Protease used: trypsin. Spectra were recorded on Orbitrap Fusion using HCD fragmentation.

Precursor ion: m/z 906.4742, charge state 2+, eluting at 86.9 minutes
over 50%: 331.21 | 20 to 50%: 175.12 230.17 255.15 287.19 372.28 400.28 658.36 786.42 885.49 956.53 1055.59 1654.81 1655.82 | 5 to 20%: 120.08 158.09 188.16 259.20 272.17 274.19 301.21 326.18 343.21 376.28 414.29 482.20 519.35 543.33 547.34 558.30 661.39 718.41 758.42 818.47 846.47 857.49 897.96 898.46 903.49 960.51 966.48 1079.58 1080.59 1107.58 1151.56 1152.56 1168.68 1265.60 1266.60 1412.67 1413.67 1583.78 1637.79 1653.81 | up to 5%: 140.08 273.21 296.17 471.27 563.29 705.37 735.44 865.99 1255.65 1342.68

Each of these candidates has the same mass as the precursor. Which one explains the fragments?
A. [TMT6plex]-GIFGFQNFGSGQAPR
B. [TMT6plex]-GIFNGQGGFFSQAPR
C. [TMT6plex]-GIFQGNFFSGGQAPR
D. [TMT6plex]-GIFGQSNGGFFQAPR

[TMT6plex]-GIFNGQGGFFSQAPR, listed as B. Totals of matched b and y ions: 9 for A, 19 for B, 11 for C and 9 for D.

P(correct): 99%
Annotated peaks:
120.08,immonium F
158.09,y1-NH3
175.12,y1
230.17,whole tag
255.15,y2-NH3
259.20,a1
272.17,y2
287.19,b1
326.18,y3-NH3
343.21,y3
372.28,a2
400.28,b2
471.27,y4
519.35,a3
547.34,b3
558.30,y5
661.39,b4
705.37,y6
718.41,b5
818.47,a6
846.47,b6
897.96,p-NH3++
898.46,p-NH3++ isotope
903.49,b7
960.51,b8
966.48,y9
1079.58,a9
1080.59,a9 isotope
1107.58,b9
1151.56,y11
1152.56,y11 isotope
1265.60,y12
1266.60,y12 isotope
1412.67,y13